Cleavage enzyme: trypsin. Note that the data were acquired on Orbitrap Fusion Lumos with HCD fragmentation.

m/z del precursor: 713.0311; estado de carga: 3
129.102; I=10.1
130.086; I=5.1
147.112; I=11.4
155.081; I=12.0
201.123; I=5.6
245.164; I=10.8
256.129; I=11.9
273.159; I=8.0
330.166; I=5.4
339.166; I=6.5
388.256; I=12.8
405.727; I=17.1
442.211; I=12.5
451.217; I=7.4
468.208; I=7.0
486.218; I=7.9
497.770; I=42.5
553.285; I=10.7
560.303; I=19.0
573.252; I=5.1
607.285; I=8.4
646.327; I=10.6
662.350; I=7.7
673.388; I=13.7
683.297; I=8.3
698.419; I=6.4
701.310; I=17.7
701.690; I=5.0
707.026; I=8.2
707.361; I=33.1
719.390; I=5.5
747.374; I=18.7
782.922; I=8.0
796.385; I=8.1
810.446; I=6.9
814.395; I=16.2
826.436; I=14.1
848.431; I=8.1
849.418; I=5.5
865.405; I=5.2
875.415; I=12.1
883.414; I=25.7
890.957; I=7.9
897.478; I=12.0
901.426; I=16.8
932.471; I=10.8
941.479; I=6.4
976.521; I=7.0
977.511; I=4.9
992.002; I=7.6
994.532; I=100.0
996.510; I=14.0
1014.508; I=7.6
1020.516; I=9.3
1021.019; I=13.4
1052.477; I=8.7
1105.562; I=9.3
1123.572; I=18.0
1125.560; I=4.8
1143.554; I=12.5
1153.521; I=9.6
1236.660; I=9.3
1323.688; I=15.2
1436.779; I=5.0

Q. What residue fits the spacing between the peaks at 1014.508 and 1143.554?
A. They sit 129.046 apart, and that matches glutamate (E) (residue mass 129.043).

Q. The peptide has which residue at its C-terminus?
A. Residue: lysine (K).

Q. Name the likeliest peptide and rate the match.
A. PGTTESGALSLEPSHIGDLQK
Probability: 0.99
Runners-up: n/a

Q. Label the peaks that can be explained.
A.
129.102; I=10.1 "y1-H2O"
130.086; I=5.1 "y1-NH3"
147.112; I=11.4 "y1"
155.081; I=12.0 "b2"
201.123; I=5.6 "LS internal"
245.164; I=10.8 "?"
256.129; I=11.9 "b3"
273.159; I=8.0 "?"
330.166; I=5.4 "SLE internal"
339.166; I=6.5 "b4-H2O"
388.256; I=12.8 "y3"
405.727; I=17.1 "y7²⁺"
442.211; I=12.5 "?"
451.217; I=7.4 "?"
468.208; I=7.0 "b5-H2O"
486.218; I=7.9 "b5"
497.770; I=42.5 "y9²⁺"
553.285; I=10.7 "y10-H2O²⁺"
560.303; I=19.0 "y5"
573.252; I=5.1 "b6"
607.285; I=8.4 "PSHIGD internal"
646.327; I=10.6 "?"
662.350; I=7.7 "y12²⁺"
673.388; I=13.7 "y6"
683.297; I=8.3 "b8-H2O"
698.419; I=6.4 "?"
701.310; I=17.7 "b8"
701.690; I=5.0 "?"
707.026; I=8.2 "precursor-H2O³⁺"
707.361; I=33.1 "precursor-NH3³⁺"
719.390; I=5.5 "?"
747.374; I=18.7 "?"
782.922; I=8.0 "y15²⁺"
796.385; I=8.1 "b9-H2O"
810.446; I=6.9 "y7"
814.395; I=16.2 "b9"
826.436; I=14.1 "y16²⁺"
848.431; I=8.1 "?"
849.418; I=5.5 "?"
865.405; I=5.2 "?"
875.415; I=12.1 "b18²⁺"
883.414; I=25.7 "b10-H2O"
890.957; I=7.9 "y17²⁺"
897.478; I=12.0 "y8"
901.426; I=16.8 "b10"
932.471; I=10.8 "y18-H2O²⁺"
941.479; I=6.4 "y18²⁺"
976.521; I=7.0 "y9-H2O"
977.511; I=4.9 "y9-NH3"
992.002; I=7.6 "y19²⁺"
994.532; I=100.0 "y9"
996.510; I=14.0 "?"
1014.508; I=7.6 "b11"
1020.516; I=9.3 "y20²⁺"
1021.019; I=13.4 "y20²⁺ isotope"
1052.477; I=8.7 "?"
1105.562; I=9.3 "y10-H2O"
1123.572; I=18.0 "y10"
1125.560; I=4.8 "?"
1143.554; I=12.5 "b12"
1153.521; I=9.6 "?"
1236.660; I=9.3 "y11"
1323.688; I=15.2 "y12"
1436.779; I=5.0 "y13"

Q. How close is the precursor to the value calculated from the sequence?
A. Error in ppm: +0.7 (calculated m/z 713.0306).

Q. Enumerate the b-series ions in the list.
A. b2, b3, b5, b6, b8, b9, b10, b11, b12 and b18.